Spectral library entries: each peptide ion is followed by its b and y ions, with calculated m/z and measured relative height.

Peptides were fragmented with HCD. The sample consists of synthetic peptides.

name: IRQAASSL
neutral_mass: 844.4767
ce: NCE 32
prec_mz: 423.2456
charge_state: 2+
peak_list:
  132.102: 89  # y1
  219.134: 83  # y2
  270.192: 13  # b2
  314.182: 6  # b6++
  398.251: 17  # b3
  469.288: 47  # b4
  540.325: 100  # b5
  627.357: 77  # b6
  714.389: 74  # b7
  732.400: 7  # y7

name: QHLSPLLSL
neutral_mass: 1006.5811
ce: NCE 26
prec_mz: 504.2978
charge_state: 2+
peak_list:
  132.102: 22  # y1
  219.134: 100  # y2
  266.125: 4  # b2
  282.150: 3  # b5++
  332.218: 6  # y3
  338.692: 5  # b6++
  379.209: 7  # b3
  395.235: 15  # b7++
  438.751: 12  # b8++
  466.241: 9  # b4
  542.355: 3  # y5
  563.294: 3  # b5
  676.378: 52  # b6
  789.462: 66  # b7
  876.494: 13  # b8

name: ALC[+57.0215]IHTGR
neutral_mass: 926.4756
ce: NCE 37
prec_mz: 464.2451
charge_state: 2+
peak_list:
  175.119: 18  # y1
  185.128: 15  # b2
  232.140: 13  # y2
  235.627: 21  # y4++
  292.169: 5  # y5++
  333.188: 43  # y3
  345.159: 22  # b3
  372.185: 17  # y6++
  428.727: 5  # y7++
  470.247: 100  # y4
  583.331: 57  # y5
  743.362: 80  # y6
  856.446: 2  # y7

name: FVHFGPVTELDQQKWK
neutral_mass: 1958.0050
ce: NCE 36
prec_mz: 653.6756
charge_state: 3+
peak_list:
  147.113: 36  # y1
  333.192: 52  # y2
  343.176: 21  # b6++
  384.203: 100  # b3
  416.719: 6  # y6++
  443.235: 6  # b8++
  461.287: 29  # y3
  473.261: 7  # y7++
  531.271: 22  # b4
  588.293: 57  # b5
  714.878: 7  # y12++
  717.404: 29  # y5
  784.414: 30  # b7
  788.412: 7  # y13++
  832.431: 51  # y6
  885.462: 9  # b8
  945.515: 43  # y7
  1014.504: 21  # b9
  1074.558: 27  # y8
  1175.605: 31  # y9

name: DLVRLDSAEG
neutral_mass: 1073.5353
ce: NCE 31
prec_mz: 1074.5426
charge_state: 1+
peak_list:
  229.118: 19  # b2
  328.187: 13  # b3
  484.288: 17  # b4
  597.372: 8  # b5
  712.399: 100  # b6
  747.363: 6  # y7
  799.431: 6  # b7
  870.468: 6  # b8
  959.516: 85  # y9
  999.511: 36  # b9